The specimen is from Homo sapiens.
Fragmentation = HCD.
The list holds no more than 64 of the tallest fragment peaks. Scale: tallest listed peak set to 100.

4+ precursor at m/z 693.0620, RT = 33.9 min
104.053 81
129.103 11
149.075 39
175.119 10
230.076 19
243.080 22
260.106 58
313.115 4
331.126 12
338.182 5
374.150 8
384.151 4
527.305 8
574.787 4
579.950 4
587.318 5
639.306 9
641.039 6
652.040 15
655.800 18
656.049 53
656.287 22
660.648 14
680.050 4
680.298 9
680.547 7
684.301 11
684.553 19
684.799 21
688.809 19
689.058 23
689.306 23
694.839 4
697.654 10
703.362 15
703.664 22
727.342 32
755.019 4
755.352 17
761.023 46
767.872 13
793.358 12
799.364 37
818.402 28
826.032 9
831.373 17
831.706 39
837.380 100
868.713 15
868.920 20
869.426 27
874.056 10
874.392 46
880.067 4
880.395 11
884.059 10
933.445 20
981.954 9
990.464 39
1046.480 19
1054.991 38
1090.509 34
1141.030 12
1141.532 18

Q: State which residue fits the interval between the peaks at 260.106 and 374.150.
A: The observed gap, 114.044, agrees with the residue mass of asparagine (N), 114.043.

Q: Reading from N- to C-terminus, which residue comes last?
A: Arginine, i.e. R.

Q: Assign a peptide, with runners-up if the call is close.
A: MQNDTAENETTEKEEKSESRQER 0.99

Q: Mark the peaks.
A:
| m/z | ion |
|---|---|
| 175.119 | y1+ |
| 338.182 | y5++ |
| 574.787 | y9++ |
| 639.306 | y10++ |
| 703.362 | y11++ |
| 767.872 | y12++ |
| 818.402 | y13++ |
| 868.920 | y14++ |
| 933.445 | y15++ |
| 990.464 | y16++ |
| 660.648 | y16+++ |
| 1054.991 | y17++ |
| 703.664 | y17+++ |
| 1090.509 | y18++ |
| 727.342 | y18+++ |
| 1141.030 | y19++ |
| 761.023 | y19+++ |
| 799.364 | y20+++ |
| 837.380 | y21+++ |
| 880.067 | y22+++ |
| 260.106 | b2+ |
| 374.150 | b3+ |
| 694.839 | y11-NH3++ |
| 981.954 | y16-NH3++ |
| 1046.480 | y17-NH3++ |
| 243.080 | b2-NH3+ |
| 688.809 | precursor-NH3++++ |
| 230.076 | internal-ND |
| 313.115 | internal-NDT-H2O |
| 331.126 | internal-NDT |
| 104.053 | Imm-M |
| 689.058 | precursor-NH3++++ isotope |
| 689.306 | precursor-NH3++++ 2nd isotope |
| 869.426 | y14++ isotope |
| 880.395 | y22+++ isotope |
| 1141.532 | y19++ isotope |

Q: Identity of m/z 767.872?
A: Ion: y12++. m/z: 767.872. Corresponds to the last 12 residues (EKEEKSESRQER), charge 2+.

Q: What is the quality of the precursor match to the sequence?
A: m/z (calc) = 693.0612; error = +1.2 ppm.